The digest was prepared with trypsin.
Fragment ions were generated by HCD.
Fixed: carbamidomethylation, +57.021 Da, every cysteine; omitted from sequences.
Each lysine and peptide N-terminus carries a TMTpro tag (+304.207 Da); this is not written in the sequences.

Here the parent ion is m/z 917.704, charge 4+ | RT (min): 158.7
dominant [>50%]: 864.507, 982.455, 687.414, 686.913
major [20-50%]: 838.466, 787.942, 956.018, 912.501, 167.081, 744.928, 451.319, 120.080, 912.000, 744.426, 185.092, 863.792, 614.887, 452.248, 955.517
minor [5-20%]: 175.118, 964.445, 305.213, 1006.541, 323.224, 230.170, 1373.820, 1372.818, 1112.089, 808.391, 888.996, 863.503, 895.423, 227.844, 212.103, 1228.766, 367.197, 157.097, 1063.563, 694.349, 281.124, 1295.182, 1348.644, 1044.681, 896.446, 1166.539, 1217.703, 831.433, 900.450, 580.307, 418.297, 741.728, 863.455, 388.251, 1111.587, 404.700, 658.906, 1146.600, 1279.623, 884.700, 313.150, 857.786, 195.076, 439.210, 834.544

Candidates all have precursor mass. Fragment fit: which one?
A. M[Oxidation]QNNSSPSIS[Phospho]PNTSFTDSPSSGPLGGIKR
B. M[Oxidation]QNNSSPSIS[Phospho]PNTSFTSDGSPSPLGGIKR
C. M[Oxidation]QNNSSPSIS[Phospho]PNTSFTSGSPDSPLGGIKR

B (M[Oxidation]QNNSSPSIS[Phospho]PNTSFTSDGSPSPLGGIKR). Looking at matched b and y ions, we get 18 for A, 21 for B and 17 for C.

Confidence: 98%
Peak annotations:
982.455 b6
687.414 y11(2+) 13C
686.913 y11(2+)
838.466 y14(2+)
787.942 y13(2+)
956.018 y16(2+) 13C
912.501 y15(2+) 13C
167.081 int(SP-H2O)
744.928 y12(2+) 13C
120.080 Imm-F
912.000 y15(2+)
744.426 y12(2+)
185.092 int(SP)
614.887 y9(2+)
452.248 b1
955.517 y16(2+)
175.118 y1
964.445 b6-H2O
305.213 tag ion
1373.820 y11 13C
1372.818 y11
1112.089 y19(2+) 13C
808.391 b4
895.423 b5
212.103 int(PN)
1228.766 y9
157.097 int(SP-CO)
694.349 b3
1348.644 b10-H3PO4
1044.681 y7
1166.539 b8
580.307 b2
1111.587 y19(2+)
1279.623 b9
313.150 int(PNT)
834.544 y5